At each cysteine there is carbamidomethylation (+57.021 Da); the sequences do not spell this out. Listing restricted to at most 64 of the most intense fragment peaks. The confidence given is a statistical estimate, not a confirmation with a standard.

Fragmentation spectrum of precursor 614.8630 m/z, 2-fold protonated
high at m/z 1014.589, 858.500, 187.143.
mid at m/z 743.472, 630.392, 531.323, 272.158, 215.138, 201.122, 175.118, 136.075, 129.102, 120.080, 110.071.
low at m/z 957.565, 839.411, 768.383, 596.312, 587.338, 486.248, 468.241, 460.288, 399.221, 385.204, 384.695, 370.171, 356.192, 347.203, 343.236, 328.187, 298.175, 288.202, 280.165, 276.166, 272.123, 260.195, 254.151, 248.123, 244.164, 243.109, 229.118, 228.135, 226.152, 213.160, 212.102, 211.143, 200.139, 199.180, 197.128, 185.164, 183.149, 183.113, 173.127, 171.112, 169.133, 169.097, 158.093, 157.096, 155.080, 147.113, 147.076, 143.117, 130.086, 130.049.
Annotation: y1 +R 175.118, y2 +T 276.166, y3 +A 347.203, y4 +L 460.288, y5 +A 531.323, y6 +V 630.392, y7 +L 743.472, y8 +D 858.500, y9 +V 957.565, y10 +G 1014.589, b2 +TL 215.138, b3 +G 272.158, b5 +VD 486.248, y1-NH3 158.093, b2-H2O 197.128, b3-H2O 254.151, b5-H2O 468.241, a2 187.143, a3 244.164, GV-CO internal 129.102, LG-CO internal 143.117, GV internal 157.096, LG internal 171.112, LV-CO internal 185.164, DL-CO internal 201.122, LV internal 213.160, DL internal 229.118, GVD internal 272.123, VDL internal 328.187, LGVD internal 385.204, DLVA internal 399.221
Peptide: TLGVDLVALATR
P(correct): 99%
Modifications: none; Elemental formula: C54H97N15O17; Calculated mass: 1227.7187 Da; Precursor error: -5.9 ppm; Bonds covered: 10 of 11; From protein: Multifunctional protein CAD (CAD, P27708); Order not shown by the fragments: T1-L2

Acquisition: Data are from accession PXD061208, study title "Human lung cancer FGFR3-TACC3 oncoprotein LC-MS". Material from Homo sapiens was analysed. Experimental condition: strain: A549; material: cell lysate immunoprecipitate; genotype: FGFR3 overexpression; extract: anti-FLAG immunoprecipitation. The digesting enzyme was trypsin. Recorded with HCD fragmentation (instrument: Orbitrap Exploris 480).